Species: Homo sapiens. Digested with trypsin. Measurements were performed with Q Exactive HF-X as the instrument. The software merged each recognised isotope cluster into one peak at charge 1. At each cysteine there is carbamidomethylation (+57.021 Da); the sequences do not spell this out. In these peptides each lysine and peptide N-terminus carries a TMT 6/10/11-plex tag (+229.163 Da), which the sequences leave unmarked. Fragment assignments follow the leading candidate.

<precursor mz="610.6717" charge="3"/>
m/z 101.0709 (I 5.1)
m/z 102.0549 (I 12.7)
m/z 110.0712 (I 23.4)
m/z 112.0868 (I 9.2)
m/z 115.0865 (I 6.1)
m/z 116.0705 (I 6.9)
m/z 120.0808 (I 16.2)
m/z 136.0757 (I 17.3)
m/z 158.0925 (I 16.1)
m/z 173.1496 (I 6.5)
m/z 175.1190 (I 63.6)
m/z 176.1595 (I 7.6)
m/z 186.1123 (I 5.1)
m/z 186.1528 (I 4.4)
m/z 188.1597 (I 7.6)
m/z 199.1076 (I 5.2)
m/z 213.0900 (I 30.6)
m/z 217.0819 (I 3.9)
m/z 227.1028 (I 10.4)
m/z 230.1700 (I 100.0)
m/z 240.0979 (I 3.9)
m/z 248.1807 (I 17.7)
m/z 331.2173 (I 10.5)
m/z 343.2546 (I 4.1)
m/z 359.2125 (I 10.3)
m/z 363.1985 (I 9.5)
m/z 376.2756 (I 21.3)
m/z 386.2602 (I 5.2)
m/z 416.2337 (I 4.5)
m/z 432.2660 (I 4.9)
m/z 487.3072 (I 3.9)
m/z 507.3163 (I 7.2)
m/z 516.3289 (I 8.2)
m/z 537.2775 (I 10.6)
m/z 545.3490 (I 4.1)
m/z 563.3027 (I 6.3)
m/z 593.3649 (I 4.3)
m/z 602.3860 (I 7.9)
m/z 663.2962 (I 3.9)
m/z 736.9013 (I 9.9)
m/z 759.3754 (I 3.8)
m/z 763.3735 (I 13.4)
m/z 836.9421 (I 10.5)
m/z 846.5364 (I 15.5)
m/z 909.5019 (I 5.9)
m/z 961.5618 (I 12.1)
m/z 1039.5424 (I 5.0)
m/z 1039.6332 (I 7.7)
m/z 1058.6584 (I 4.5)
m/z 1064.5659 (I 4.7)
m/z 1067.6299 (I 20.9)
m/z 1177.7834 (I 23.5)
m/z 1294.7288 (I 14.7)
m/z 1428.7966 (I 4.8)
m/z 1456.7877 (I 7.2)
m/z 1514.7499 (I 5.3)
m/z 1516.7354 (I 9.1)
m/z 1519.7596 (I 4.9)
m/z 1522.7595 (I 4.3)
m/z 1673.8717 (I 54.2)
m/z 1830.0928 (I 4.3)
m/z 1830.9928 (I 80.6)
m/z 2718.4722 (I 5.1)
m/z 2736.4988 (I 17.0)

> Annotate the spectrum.
y1	175.1190
y4	537.2775
y6	763.3735
b1	359.2125
b2	416.2337
b3	563.3027
b5	1067.6299
b8	1456.7877
y1-NH3	158.0925
a1	331.2173
a5	1039.6332
a8	1428.7966
internal-FKP	602.3860
imm. Q	101.0709
imm. E	102.0549
imm. R-NH3	112.0868
imm. F	120.0808
imm. Y	136.0757
whole tag	230.1700

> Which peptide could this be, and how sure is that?
EGFFKPEYQAR
Confidence: very strong

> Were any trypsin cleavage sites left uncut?
No, none.

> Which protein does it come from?
Valine--tRNA ligase, mitochondrial (VARS2, Q5ST30), residues 120 to 130.

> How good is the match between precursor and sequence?
+3.0 ppm, based on a calculated m/z of 610.6699.